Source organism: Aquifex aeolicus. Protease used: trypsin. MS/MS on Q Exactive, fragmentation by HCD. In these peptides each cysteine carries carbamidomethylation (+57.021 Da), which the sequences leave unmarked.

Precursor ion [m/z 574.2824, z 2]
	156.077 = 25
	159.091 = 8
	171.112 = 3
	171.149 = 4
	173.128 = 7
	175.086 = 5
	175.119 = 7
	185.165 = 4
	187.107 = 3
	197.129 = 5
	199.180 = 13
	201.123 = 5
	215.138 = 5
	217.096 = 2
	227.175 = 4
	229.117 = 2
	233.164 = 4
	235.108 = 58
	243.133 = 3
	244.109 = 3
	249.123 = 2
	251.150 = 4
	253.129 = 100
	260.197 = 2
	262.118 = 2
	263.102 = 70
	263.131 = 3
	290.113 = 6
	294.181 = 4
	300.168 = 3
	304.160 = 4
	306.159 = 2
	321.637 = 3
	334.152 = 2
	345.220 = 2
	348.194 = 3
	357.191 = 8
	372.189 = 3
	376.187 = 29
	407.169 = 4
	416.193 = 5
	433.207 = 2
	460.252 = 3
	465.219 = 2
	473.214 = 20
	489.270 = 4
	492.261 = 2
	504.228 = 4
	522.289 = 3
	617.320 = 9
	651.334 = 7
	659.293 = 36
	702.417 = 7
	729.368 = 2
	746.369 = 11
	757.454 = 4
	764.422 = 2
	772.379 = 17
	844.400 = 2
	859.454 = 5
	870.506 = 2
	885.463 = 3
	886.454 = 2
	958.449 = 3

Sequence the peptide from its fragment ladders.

Since the precursor at m/z 574.2824 has charge 2+, its neutral mass is 1146.550 Da.

The y-ion series, read from the C-terminus, with a start of 19.018 (water plus a proton):
y1 156.077: +137.059 = H
y2 253.129: +97.052 = P
y3 416.193: +163.064 = Y
y4 473.214: +57.021 = G
y5 659.293: +186.079 = W
y6 772.379: +113.086 = L/I
y7 885.463: +113.084 = L/I
Delta mass, final y ion to intact peptide (MH+): 262.09 = a gap, perhaps D + F, or M + M

Here is the b series, read from the N-terminus and starting from a proton (1.007):
b2 263.102: +262.095 = a gap, perhaps D + F, or M + M
b3 376.187: +113.085 = L/I
b4 489.270: +113.083 = L/I

Combined: (262.095 Da)LLWGYPH. These steps give only the mass of each gap. Leu and Ile weigh the same, so both are written L.

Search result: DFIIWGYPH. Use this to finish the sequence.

- DF: calculated 262.095, observed 262.095
Calculated mass 1146.550 Da; observed 1146.550 Da.

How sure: confident
Fragment matches:
156.077	y1
159.091	imm(W)
199.180	int II-CO
227.175	int II
235.108	a2
244.109	int WG
253.129	y2
263.102	b2
300.168	int IW
348.194	a3
357.191	int IWG
376.187	b3
407.169	int WGY
416.193	y3
473.214	y4
489.270	b4
659.293	y5
772.379	y6
885.463	y7